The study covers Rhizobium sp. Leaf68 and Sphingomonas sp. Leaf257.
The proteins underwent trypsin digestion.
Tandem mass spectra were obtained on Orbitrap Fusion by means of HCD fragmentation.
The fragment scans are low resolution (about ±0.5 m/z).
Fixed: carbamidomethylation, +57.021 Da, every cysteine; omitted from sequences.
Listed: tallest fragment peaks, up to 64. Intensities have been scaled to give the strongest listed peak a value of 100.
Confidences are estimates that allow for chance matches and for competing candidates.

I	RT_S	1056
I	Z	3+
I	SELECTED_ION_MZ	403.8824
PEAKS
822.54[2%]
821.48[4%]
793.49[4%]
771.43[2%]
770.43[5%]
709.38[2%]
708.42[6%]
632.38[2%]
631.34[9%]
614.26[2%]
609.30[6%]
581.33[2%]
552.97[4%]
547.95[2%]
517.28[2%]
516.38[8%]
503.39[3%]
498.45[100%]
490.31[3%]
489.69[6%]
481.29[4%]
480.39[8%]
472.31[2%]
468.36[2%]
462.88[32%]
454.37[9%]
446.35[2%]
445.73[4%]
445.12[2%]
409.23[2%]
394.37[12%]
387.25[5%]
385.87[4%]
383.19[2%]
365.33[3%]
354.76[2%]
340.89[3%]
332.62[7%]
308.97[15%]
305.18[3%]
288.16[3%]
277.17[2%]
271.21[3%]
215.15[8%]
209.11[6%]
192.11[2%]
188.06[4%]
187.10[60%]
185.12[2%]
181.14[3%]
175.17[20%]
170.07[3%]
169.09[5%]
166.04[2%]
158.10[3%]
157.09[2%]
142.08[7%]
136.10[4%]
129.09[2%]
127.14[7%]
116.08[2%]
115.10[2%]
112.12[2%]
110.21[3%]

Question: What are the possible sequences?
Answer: DVAHRDEVIR
Certainty: very high

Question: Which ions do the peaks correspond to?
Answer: 110.21 -> imm. H | 158.10 -> y1-NH3 | 175.17 -> y1 | 187.10 -> a2 | 215.15 -> b2 | 271.21 -> y2-NH3 | 288.16 -> y2 | 308.97 -> y7^3 | 387.25 -> y3 | 394.37 -> y6^2 | 462.88 -> y7^2 | 498.45 -> y8^2 | 516.38 -> y4 | 517.28 -> y4+i | 631.34 -> y5 | 632.38 -> y5+i | 770.43 -> y6-NH3 | 771.43 -> y6-NH3+i

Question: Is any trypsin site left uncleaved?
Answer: n = 1; after R5.

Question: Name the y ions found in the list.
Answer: y1, y2, y3, y4, y5, y6, y7 and y8.